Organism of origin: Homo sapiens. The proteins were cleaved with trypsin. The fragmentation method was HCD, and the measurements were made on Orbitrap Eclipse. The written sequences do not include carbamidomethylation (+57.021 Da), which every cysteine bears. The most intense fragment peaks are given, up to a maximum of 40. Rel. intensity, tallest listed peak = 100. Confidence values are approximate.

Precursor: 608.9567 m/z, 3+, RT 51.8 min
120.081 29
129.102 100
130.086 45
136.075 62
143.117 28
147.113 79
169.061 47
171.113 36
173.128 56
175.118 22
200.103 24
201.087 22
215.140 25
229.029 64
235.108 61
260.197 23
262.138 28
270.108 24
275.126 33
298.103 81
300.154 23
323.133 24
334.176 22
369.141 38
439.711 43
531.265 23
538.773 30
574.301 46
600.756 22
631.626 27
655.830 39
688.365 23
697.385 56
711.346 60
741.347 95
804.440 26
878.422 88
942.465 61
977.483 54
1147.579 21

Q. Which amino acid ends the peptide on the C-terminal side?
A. Lysine, written K.

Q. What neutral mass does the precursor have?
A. Result 1823.848 Da; calc: (m/z − 1.00728) × 3.

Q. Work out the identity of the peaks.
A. {"147.113": "y1", "260.197": "y2", "741.347": "y6", "878.422": "y7", "439.711": "y7(2+)", "977.483": "y8", "538.773": "y9(2+)", "1147.579": "y10", "574.301": "y10(2+)", "655.830": "y11(2+)", "129.102": "y1-18", "130.086": "y1-17", "711.346": "y12-17(2+)", "169.061": "b2-18", "298.103": "b3-18", "369.141": "b4-18", "143.117": "int AV-28", "171.113": "int AV", "200.103": "int AQ", "201.087": "int EA", "235.108": "int YA", "334.176": "int YAV", "136.075": "imm Y"}

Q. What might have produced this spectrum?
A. EGEAQYAVVHCTGYIK
Confidence in the match: 0.99

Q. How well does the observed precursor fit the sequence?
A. Computed m/z 608.9577, giving -1.6 ppm error.